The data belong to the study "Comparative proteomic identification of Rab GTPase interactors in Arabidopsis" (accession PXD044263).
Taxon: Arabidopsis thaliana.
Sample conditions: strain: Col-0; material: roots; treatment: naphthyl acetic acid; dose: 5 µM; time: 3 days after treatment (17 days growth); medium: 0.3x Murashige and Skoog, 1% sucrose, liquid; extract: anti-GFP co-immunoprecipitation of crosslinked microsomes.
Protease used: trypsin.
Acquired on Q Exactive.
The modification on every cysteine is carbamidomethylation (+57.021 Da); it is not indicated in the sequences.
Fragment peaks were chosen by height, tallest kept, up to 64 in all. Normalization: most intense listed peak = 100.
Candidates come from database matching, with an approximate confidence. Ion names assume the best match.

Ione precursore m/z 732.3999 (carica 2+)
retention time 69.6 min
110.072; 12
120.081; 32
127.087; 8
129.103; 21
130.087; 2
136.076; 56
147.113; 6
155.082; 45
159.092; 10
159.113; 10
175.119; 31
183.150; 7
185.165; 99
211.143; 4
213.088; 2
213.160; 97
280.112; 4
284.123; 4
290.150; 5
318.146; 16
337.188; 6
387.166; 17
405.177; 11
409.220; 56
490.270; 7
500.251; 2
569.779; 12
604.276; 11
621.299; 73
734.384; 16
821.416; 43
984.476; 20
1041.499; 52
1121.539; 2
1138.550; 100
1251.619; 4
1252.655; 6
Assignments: 175.119 (y1), 409.220 (y3), 621.299 (y5), 734.384 (y6), 821.416 (y7), 984.476 (y8), 1041.499 (y9), 1138.550 (y10), 569.779 (y10++), 213.160 (b2), 604.276 (y5-NH3), 185.165 (a2), 127.087 (int. PG-CO), 155.082 (int. PG), 183.150 (int. LP-CO), 211.143 (int. LP), 213.088 (int. PD), 284.123 (int. PDA), 318.146 (int. PGY), 405.177 (int. PGYS), 136.076 (imm(Y))
Candidate: IVLPGYSLPDAYR [0.99]
Modifications: none; Molecular formula: C69H106N16O19; Monoisotopic mass: 1462.7820 Da; Error: +2.2 ppm; Share of listed intensity explained: 84%; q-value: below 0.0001; Neutral mass: 1462.785 Da; Residues the ladder does not order: I1-V2, P9-D10, A11-Y12